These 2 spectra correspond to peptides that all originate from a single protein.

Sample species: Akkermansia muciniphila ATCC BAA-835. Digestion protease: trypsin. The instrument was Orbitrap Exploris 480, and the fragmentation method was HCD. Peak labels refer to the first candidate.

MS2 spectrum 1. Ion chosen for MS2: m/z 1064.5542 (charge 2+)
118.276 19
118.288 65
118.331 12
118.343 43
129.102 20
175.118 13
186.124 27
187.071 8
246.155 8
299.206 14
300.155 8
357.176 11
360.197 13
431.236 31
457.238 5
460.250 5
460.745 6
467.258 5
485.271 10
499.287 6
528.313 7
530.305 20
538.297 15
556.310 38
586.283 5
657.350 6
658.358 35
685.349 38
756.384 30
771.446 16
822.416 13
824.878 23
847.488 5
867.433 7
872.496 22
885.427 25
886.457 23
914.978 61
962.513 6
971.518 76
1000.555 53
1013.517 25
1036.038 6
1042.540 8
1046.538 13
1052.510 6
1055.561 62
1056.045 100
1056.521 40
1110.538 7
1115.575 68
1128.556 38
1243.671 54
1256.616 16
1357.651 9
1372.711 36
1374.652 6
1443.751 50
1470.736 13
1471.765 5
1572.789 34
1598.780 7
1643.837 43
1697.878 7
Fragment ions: y1+ +R = 175.118, y2+ +A = 246.155, y3+ +N = 360.197, y4+ +A = 431.236, y5+ +V = 530.305, y6+ +Q = 658.358, y7+ +I = 771.446, y8+ +T = 872.496, y9+ +Q = 1000.555, y10+ +D = 1115.575, y11+ +K = 1243.671, y12+ +E = 1372.711, y13+ +A = 1443.751, y14+ +E = 1572.789, y15+ +A = 1643.837, y15++ = 822.416, y16++ +K = 886.457, y17++ +G = 914.978, y18++ +I = 971.518, y19++ +E = 1036.038, b2+ +GE = 187.071, b3+ +I = 300.155, b4+ +G = 357.176, b5+ +K = 485.271, b6+ +A = 556.310, b7+ +E = 685.349, b8+ +A = 756.384, b9+ +E = 885.427, b10+ +K = 1013.517, b11+ +D = 1128.556, b12+ +Q = 1256.616, b13+ +T = 1357.651, b14+ +I = 1470.736, b15+ +Q = 1598.780, b16+ +V = 1697.878, y18-H2O++ = 962.513, b5-H2O+ = 467.258, b6-H2O+ = 538.297, b11-H2O+ = 1110.538, a6+ = 528.313, a7+ = 657.350, parent-NH3++ = 1056.045, GK internal = 186.124, IGK internal = 299.206
Candidates, best first:
* GEIGKAEAEKDQTIQVANAR - confident

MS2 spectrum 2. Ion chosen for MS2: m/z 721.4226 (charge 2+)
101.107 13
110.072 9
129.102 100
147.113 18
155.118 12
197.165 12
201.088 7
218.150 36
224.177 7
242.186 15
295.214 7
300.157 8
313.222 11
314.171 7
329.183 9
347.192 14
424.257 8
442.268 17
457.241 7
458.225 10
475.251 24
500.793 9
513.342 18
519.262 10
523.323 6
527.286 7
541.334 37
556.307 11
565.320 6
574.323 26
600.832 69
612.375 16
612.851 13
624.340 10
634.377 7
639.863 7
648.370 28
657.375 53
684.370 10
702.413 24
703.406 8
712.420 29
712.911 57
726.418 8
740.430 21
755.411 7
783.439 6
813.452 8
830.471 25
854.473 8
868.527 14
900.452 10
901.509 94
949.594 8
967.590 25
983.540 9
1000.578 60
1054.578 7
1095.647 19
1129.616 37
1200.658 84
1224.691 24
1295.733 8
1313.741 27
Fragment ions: y1+ +K = 147.113, y2+ +A = 218.150, y3+ +E = 347.192, y4+ +Q = 475.251, y5+ +V = 574.323, y6+ +K = 702.413, y7+ +Q = 830.471, y8+ +A = 901.509, y9+ +V = 1000.578, y9++ = 500.793, y10+ +E = 1129.616, y10++ = 565.320, y11+ +A = 1200.658, y11++ = 600.832, y12+ +L = 1313.741, y12++ = 657.375, b2+ +KL = 242.186, b3+ +A = 313.222, b4+ +E = 442.268, b5+ +V = 541.334, b6+ +A = 612.375, b7+ +Q = 740.430, b8+ +K = 868.527, b9+ +V = 967.590, b10+ +Q = 1095.647, b11+ +E = 1224.691, b11++ = 612.851, b12+ +A = 1295.733, b12++ = 648.370, y1-H2O+ = 129.102, y3-H2O+ = 329.183, y4-H2O+ = 457.241, y4-NH3+ = 458.225, y5-H2O+ = 556.307, y7-NH3+ = 813.452, b2-H2O+ = 224.177, b3-H2O+ = 295.214, b4-H2O+ = 424.257, b5-H2O+ = 523.323, a1+ = 101.107, a5+ = 513.342, parent-H2O++ = 712.420, parent-NH3++ = 712.911, AE internal = 201.088, AEV internal = 300.157, LAE internal = 314.171
Candidates, best first:
* KLAEVAQKVQEAK - confident

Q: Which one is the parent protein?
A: Band 7 protein (Amuc_0578, B2UPD8).

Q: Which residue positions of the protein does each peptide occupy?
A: GEIGKAEAEKDQTIQVANAR (211-230), KLAEVAQKVQEAK (260-272).

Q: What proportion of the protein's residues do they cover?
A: 33 of 500 residues (7%).